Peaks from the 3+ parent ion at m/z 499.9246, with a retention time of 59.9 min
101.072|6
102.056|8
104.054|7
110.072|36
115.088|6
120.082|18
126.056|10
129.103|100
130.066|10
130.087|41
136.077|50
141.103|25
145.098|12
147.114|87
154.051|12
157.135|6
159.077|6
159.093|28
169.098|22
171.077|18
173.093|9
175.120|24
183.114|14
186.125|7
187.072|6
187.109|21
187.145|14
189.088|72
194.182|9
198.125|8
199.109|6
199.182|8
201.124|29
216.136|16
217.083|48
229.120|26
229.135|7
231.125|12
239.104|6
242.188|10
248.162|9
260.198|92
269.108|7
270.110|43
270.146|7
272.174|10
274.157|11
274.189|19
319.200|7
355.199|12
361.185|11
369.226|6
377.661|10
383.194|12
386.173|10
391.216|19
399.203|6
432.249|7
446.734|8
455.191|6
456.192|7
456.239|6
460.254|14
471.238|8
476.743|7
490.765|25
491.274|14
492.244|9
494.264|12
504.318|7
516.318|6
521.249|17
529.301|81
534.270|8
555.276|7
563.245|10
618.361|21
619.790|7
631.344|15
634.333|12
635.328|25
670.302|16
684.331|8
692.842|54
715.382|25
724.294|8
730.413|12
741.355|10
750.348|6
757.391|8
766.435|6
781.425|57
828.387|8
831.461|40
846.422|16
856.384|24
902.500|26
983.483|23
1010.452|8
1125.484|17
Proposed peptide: IDASKHMWPGDIK
Estimated confidence: 50%
Also possible: LDASKHMWPGDIK (50%)
Assigned peaks (top candidate): 129.10 is y1-H2O | 260.20 is y2 | 147.11 is y1 | 529.30 is y5 | 692.84 is y12 2+ | 270.11 is int PGD | 130.09 is y1-NH3 | 110.07 is immonium H | 201.12 is a2 | 159.09 is immonium W | 229.12 is b2 | 635.33 is y11 2+ | 715.38 is y6 | 983.48 is y8 | 846.42 is y7 | 634.33 is b6-H2O | 383.19 is b7-H2O 2+ | 242.19 is y2-H2O | 492.24 is y8 2+ | 684.33 is y12-NH3 2+ | 104.05 is immonium M | 619.79 is b11 2+ | 456.19 is int WPGD | 432.25 is y4 | 455.19 is int HMW
Likely interfering peptide: PATVDEVLR, charge 2, m/z 500.28; its peaks: 169.10 is b2 | 175.12 is y1 | 270.15 is b3 | 516.32 is y4 | 631.34 is y5 | 730.41 is y6 | 831.46 is y7 | 902.50 is y8

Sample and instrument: Sample from Homo sapiens. Sample details: material: saliva; clinical group: healthy. The digestion used trypsin. Fragmentation was carried out by HCD.